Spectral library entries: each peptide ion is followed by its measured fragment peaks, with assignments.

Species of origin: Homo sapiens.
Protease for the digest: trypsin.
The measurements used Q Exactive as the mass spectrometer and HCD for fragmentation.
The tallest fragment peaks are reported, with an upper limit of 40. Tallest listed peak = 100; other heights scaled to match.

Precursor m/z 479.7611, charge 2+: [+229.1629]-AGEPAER
158.09	19 (y1-NH3)
170.12	5
173.15	9
175.12	100 (y1)
184.12	14
195.08	5
230.17	67 (cleaved tag)
248.18	42
269.12	8
288.20	5
293.18	16
301.16	8
301.21	7 (b1)
339.23	14
340.16	6
342.73	7
344.21	7
357.70	21
358.23	23 (b2)
361.24	12
367.23	28
376.27	7
416.26	6
454.26	5
455.22	17 (y4-NH3)
459.28	24 (a3)
472.25	36 (y4)
472.28	5
473.27	12
487.27	69 (b3)
513.28	7
530.30	19
627.36	39
655.36	13 (b5)
658.32	7 (y6)
698.33	8
729.35	6
756.41	7
801.39	33
804.40	24
Assignment confidence: 90%